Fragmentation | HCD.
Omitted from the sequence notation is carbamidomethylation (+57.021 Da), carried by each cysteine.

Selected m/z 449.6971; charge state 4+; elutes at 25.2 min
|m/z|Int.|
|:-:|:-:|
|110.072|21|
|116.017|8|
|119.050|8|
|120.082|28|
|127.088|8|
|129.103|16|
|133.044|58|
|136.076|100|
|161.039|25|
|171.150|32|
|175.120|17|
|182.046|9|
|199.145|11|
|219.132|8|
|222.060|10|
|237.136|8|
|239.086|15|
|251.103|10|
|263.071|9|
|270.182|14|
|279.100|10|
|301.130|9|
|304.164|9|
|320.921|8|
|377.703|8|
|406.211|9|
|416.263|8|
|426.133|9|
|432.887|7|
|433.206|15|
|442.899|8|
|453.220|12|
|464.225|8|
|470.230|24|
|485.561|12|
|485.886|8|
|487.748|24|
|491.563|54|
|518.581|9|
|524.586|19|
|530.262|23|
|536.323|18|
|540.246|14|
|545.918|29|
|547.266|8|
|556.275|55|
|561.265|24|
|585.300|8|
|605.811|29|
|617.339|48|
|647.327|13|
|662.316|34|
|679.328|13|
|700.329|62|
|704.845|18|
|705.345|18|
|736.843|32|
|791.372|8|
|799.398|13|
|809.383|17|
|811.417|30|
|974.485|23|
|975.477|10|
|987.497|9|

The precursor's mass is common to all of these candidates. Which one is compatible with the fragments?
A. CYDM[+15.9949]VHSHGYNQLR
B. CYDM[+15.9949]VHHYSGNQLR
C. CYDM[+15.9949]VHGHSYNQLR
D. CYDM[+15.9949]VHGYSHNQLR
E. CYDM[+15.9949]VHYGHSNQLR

Answer E: CYDM[+15.9949]VHYGHSNQLR. Matched b and y ions stand at 11 for A, 11 for B, 11 for C, 12 for D and 15 for E.

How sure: almost certain, 99%
Peaks accounted for:
110.072 imm(H)
133.044 a1
136.076 imm(Y)
175.120 y1
237.136 VH internal
251.103 YD-CO internal
263.071 DM[+15.9949] internal
279.100 YD internal
301.130 HY internal
377.703 y6²⁺
406.211 y7²⁺
416.263 y3
426.133 YDM[+15.9949] internal
453.220 y11³⁺
487.748 y8²⁺
491.563 y12³⁺
545.918 y13³⁺
547.266 y9-H2O²⁺
556.275 y9²⁺
605.811 y10²⁺
617.339 y5
647.327 y11-CH4SO²⁺
679.328 y11²⁺
704.845 y12-CH4SO²⁺
705.345 y12-CH4SO²⁺ iso1
736.843 y12²⁺
811.417 y7
974.485 y8